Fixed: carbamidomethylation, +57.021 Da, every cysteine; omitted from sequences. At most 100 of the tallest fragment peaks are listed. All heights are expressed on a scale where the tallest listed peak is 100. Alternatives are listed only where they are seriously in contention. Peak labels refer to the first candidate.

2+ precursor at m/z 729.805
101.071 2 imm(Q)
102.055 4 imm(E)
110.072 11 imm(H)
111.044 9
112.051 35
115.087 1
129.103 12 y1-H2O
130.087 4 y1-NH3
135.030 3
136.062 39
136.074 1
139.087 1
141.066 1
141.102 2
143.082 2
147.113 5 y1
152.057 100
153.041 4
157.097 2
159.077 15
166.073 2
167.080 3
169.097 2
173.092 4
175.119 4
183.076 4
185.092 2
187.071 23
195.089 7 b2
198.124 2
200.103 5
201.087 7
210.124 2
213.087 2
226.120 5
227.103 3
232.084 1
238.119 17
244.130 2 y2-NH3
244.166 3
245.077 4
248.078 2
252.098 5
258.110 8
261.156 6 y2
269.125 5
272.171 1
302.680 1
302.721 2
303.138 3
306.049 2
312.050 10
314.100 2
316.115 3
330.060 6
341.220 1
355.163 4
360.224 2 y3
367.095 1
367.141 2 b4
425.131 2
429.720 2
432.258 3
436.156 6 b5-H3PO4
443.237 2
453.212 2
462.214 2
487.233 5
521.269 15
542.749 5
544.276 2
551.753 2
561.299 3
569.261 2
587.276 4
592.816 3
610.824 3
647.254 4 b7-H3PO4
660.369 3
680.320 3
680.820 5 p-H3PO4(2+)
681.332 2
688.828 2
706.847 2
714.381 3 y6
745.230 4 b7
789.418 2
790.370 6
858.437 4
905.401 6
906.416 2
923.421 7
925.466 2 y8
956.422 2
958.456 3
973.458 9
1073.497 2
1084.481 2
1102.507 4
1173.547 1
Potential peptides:
  HGGDS(ph)PNPEQVNK (prob. 90%)
Modified residues: phosphorylation on S5
Calculated monoisotopic mass: 1457.5936 Da
Intensity explained: 14%
Source protein: Nudix hydrolase domain-containing protein (NCU07889, Q7SB05)
Residues: 794-806
Organism: Neurospora crassa
Neutral mass: 1457.595 Da
Order not shown by the fragments: H1-G2, G3-D4, P6-N7, P8-Q10

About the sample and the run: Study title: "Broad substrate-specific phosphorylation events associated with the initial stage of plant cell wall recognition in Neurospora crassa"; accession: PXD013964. The biological source of the sample is Neurospora crassa. For digestion, trypsin was used. Recorded on Q Exactive.